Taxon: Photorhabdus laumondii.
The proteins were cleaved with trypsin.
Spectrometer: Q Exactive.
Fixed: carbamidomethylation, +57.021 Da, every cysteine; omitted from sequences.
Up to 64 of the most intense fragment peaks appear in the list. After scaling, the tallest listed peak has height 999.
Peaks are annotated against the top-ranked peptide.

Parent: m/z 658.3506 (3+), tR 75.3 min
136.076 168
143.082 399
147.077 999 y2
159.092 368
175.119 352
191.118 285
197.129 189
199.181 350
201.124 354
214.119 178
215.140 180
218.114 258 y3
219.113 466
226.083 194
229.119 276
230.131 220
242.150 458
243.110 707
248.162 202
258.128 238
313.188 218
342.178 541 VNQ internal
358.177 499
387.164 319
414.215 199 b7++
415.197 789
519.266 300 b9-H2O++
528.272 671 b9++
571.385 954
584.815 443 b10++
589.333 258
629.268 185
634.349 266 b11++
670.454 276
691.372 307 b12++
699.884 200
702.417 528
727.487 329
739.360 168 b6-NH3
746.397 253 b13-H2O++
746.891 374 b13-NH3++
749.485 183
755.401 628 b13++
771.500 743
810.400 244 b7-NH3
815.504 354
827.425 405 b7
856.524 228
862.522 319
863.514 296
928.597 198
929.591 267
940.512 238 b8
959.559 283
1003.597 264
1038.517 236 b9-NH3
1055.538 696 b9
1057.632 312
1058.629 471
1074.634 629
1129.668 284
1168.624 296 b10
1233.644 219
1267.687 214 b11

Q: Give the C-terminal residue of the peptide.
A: Glycine, G.

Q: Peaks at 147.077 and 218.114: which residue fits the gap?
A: gap=71.037; residue=alanine (A); residue mass=71.037

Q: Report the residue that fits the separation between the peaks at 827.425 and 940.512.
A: A gap of 113.087 fits leucine or isoleucine (L/I), residue mass 113.084.

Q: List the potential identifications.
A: QKIEQEALDIVNQVFAAG (confidence 0.99)